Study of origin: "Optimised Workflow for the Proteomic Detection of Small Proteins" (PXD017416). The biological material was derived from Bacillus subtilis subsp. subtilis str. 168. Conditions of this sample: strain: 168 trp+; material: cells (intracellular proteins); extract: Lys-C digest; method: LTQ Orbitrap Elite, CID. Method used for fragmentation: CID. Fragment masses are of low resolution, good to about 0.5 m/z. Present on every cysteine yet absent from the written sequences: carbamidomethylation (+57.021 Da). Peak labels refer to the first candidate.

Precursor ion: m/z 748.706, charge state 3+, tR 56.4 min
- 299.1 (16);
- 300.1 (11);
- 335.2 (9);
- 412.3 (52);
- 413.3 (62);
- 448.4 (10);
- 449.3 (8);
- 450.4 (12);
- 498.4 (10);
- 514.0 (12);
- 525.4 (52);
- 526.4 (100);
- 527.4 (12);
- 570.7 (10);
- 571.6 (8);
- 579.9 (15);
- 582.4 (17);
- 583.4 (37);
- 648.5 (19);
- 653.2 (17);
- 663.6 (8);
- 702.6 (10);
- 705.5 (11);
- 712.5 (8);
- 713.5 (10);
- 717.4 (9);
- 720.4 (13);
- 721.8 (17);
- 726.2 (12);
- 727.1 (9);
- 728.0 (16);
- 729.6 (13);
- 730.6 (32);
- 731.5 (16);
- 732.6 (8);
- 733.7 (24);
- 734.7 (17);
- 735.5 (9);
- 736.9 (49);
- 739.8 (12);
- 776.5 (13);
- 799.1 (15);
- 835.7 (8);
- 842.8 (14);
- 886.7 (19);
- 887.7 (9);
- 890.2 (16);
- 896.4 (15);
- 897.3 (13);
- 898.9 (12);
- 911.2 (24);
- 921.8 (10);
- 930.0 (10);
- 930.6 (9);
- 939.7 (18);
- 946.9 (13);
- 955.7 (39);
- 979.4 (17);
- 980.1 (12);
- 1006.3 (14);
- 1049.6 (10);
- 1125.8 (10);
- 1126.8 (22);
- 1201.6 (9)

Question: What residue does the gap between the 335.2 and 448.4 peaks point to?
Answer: Delta = 113.2; match: leucine or isoleucine (L/I) (residue mass 113.1).

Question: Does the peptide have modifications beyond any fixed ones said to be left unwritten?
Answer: Yes: oxidation on M4.

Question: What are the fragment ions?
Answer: [(335.2, "y3"), (448.4, "y4"), (648.5, "y6"), (776.5, "y7"), (939.7, "y8"), (1201.6, "y10"), (896.4, "b7"), (579.9, "b9++"), (653.2, "b10++"), (799.1, "b12++"), (842.8, "b13++"), (898.9, "b14++"), (955.7, "b15++"), (1006.3, "b16++"), (1049.6, "b17++")]

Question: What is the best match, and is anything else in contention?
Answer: TTRM(+15.99)NYLFDFYQSLLTSK
Probability correct: 99%

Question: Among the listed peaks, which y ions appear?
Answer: y3, y4, y6, y7, y8 and y10.